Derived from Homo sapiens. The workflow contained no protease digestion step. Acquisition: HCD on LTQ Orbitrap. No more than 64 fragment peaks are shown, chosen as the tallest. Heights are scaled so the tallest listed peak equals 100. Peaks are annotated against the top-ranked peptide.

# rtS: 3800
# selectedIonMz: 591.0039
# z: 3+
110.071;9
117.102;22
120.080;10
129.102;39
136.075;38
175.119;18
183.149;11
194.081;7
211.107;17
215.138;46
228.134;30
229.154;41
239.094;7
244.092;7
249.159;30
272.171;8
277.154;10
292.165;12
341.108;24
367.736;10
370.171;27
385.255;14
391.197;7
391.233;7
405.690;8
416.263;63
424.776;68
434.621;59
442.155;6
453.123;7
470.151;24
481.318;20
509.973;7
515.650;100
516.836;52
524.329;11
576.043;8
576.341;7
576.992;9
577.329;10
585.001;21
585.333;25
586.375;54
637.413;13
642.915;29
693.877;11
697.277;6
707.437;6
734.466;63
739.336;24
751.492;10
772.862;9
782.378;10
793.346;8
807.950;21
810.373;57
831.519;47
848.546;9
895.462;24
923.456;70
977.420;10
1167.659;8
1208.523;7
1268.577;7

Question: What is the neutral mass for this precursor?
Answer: That works out to 1769.990 Da: (m/z − 1.00728) × 3.

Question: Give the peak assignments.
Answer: 175.119 (y1 +R), 272.171 (y2 +P), 385.255 (y3 +L), 751.492 (y6 +PLR), 848.546 (y7 +P), 424.776 (y7++), 481.318 (y8++ +L), 516.836 (y9++ +A), 515.650 (y13+++), 341.108 (b3 +[Gln->pyro-Glu]-QDN), 470.151 (b4 +E), 739.336 (b6 +LR), 370.171 (b6++), 810.373 (b7 +A), 405.690 (b7++), 923.456 (b8 +L), 693.877 (b12++), 524.329 (y4-NH3), 637.413 (y5-NH3), 734.466 (y6-NH3), 367.736 (y6-NH3++), 831.519 (y7-NH3), 416.263 (y7-NH3++), 586.375 (y10-NH3++), 642.915 (y11-NH3++), 707.437 (y12-NH3++), 453.123 (b4-NH3), 793.346 (b7-NH3), 442.155 (a4), 782.378 (a7), 895.462 (a8), 585.001 (p-H2O+++), 585.333 (p-NH3+++), 244.092 (int NE)

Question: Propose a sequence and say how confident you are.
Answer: [Gln->pyro-Glu]-QDNELRALPPLRLPR [99%]